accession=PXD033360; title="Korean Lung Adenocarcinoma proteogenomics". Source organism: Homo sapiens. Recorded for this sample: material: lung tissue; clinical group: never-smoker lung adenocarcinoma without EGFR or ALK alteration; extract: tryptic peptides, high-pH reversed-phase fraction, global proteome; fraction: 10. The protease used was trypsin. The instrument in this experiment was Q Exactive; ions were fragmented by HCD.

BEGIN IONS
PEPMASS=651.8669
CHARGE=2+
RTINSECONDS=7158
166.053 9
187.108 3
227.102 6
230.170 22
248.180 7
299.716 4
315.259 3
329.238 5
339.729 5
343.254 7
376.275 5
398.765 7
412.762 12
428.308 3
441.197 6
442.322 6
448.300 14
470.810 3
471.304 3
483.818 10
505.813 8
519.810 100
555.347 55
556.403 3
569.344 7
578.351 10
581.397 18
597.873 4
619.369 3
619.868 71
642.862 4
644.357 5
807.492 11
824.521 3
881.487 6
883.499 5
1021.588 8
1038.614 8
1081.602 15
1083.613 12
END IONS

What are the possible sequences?
1) [+229.1629]-LVRPEVDVM[+15.9949] [98%]

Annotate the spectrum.
y1+ 166.053
b1+ 343.254
b2+ 442.322
b5+ 824.521
b5++ 412.762
b7+ 1038.614
b7++ 519.810
b8++ 569.344
b3-NH3+ 581.397
b4-NH3++ 339.729
b5-NH3+ 807.492
b7-NH3+ 1021.588
a1+ 315.259
prec-CH4SO++ 619.868
prec-H2O++ 642.862
int(PE) 227.102
int(PEVD) 441.197
whole tag 230.170

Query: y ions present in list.
y1.

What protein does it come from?
Albumin (ALB, P02768), residues 139 to 147.

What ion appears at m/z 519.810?
The peak at m/z 519.810 is the ion b7++, which here means the first 7 residues (LVRPEVD), charge 2+.

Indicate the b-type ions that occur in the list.
b1, b2, b5, b7 and b8.